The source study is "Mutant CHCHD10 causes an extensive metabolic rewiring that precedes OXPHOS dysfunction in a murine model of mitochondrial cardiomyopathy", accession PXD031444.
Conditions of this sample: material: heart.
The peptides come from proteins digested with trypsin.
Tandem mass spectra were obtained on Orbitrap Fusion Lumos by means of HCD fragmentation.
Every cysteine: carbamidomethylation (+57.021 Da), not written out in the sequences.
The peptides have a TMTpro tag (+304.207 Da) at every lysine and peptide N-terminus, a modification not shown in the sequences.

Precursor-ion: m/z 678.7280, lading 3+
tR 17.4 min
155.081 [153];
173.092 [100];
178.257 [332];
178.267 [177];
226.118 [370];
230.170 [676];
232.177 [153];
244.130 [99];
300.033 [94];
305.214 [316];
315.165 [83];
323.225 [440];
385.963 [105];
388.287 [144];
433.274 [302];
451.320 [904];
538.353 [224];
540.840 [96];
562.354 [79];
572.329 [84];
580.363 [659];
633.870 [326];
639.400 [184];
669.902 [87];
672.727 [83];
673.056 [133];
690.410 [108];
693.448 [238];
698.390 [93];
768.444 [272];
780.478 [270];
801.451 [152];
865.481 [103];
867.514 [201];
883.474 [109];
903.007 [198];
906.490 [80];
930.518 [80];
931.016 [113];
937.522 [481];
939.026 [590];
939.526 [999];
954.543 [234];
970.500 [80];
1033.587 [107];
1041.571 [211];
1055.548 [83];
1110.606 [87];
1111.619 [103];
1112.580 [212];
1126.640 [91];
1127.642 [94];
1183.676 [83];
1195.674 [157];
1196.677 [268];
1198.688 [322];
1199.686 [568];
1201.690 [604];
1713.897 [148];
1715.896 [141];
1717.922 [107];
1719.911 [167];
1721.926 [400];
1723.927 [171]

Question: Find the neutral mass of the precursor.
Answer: The m/z less the proton mass (1.00728), all multiplied by 3, is 2033.162 Da.

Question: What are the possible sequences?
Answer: QGKGTADETSK (almost certain)

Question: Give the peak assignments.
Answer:
mz,ion
305.214,cleaved tag
433.274,b1
451.320,y1
538.353,y2
540.840,b5 2+
633.870,b7 2+
639.400,y3
672.727,p-H2O 3+
673.056,p-NH3 3+
698.390,b8 2+
768.444,y4
801.451,y10 2+
883.474,y5
1055.548,y7
1112.580,y8

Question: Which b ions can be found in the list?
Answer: b1, b5, b7 and b8.

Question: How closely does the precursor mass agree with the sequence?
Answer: The calculated value is m/z 678.7264, and the resulting error is +2.3 ppm.

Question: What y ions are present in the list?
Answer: y1, y2, y3, y4, y5, y7, y8 and y10.